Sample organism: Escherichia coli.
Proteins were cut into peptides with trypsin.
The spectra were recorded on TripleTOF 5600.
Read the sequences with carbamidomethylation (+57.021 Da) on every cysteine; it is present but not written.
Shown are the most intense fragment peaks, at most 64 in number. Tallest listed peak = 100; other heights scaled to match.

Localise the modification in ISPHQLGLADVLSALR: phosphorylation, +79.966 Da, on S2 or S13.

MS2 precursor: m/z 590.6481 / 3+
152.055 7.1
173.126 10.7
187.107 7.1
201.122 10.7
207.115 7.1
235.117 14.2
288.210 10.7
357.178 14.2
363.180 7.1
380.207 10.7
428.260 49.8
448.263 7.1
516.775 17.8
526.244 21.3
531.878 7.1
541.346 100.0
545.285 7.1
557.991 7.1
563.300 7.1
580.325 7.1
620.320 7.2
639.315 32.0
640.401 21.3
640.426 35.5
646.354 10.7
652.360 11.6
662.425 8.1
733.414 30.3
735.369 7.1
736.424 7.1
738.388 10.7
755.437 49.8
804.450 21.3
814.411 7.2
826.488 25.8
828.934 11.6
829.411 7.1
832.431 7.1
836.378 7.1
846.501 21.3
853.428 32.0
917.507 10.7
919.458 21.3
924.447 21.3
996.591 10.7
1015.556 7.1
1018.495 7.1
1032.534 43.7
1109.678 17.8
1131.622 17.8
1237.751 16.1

y5 at 639.315, y7 at 853.428 and b10 at 1032.534 will fit S13 but will not fit S2. S13 bears the modification, and the peptide is ISPHQLGLADVLS(ph)ALR.

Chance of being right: 0.99
Marked peaks: {"y5-H3PO4": 541.346, "y4-H3PO4": 428.260, "y7-H3PO4": 755.437, "b10": 1032.534, "y6-H3PO4": 640.426, "y5": 639.315, "y7": 853.428, "y8-H3PO4": 826.488, "y4": 526.244, "y8": 924.447, "y11-H3PO4": 1109.678, "b10++": 516.775, "b11": 1131.622, "internal PH": 235.117, "internal GLAD": 357.178, "y15++": 828.934, "a2": 173.126, "b2": 201.122, "y6": 738.388, "b9": 917.507, "y10-H3PO4": 996.591, "b5-H2O": 545.285, "precursor-H3PO4+++": 557.991, "b5": 563.300, "y14-H3PO4++": 736.424, "y7-NH3": 836.378}